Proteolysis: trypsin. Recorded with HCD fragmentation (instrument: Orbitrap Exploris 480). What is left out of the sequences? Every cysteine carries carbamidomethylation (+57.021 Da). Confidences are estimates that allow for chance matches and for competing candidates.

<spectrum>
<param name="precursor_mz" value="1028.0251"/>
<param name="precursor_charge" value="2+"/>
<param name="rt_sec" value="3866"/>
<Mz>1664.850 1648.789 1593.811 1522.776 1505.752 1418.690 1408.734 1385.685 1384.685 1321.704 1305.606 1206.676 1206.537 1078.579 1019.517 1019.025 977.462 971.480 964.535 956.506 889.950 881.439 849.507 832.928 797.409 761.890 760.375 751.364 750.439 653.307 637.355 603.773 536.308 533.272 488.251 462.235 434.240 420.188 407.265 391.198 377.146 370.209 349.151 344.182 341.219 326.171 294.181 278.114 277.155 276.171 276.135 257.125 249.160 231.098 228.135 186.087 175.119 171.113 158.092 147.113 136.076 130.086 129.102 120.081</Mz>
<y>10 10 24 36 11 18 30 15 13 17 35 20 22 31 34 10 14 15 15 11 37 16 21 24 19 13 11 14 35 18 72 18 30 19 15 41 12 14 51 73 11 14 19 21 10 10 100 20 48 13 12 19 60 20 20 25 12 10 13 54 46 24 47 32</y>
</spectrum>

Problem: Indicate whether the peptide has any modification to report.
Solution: Negative.

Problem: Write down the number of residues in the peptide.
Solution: 18 residues long.

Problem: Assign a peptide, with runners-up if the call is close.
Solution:
1. LYNAANSDKNDVITELFK [0.99]

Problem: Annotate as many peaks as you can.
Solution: y2 (294.181) | b3 (391.198) | y5 (637.355) | a2 (249.160) | y1 (147.113) | y3 (407.265) | b2 (277.155) | y1-H2O (129.102) | imm(Y) (136.076) | b4 (462.235) | y16++ (889.950) | y13 (1522.776) | y6 (750.439) | b12 (1305.606) | prec-NH3++ (1019.517) | imm(F) (120.081) | y9 (1078.579) | y4 (536.308) | y12 (1408.734) | int(NA) (186.087) | y14 (1593.811) | y1-NH3 (130.086) | y15++ (832.928) | b11 (1206.537) | int(ITE) (344.182) | y7 (849.507) | y10 (1206.676) | int(TE) (231.098) | int(YN) (278.114) | int(YNA) (349.151) | int(NAA) (257.125) | b5 (533.272) | y14++ (797.409) | b11++ (603.773) | b12++ (653.307) | b13 (1418.690) | y11 (1321.704) | b16++ (881.439) | y8 (964.535) | y17++ (971.480) | int(YNAA) (420.188) | b14-H2O++ (751.364) | b9 (977.462) | y2-H2O (276.171) | y13++ (761.890) | int(NA-CO) (158.092) | a4 (434.240) | b14++ (760.375) | y13-NH3 (1505.752) | b15 (1648.789) | prec-H2O++ (1019.025) | int(ITE-H2O) (326.171) | y15 (1664.850)

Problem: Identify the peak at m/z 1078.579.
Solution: The ion observed at m/z 1078.579 is y9. It represents the last 9 residues (NDVITELFK), charge 1+.

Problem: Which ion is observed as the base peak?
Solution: The ion y2 accounts for m/z 294.181: the last 2 residues (FK), charge 1+.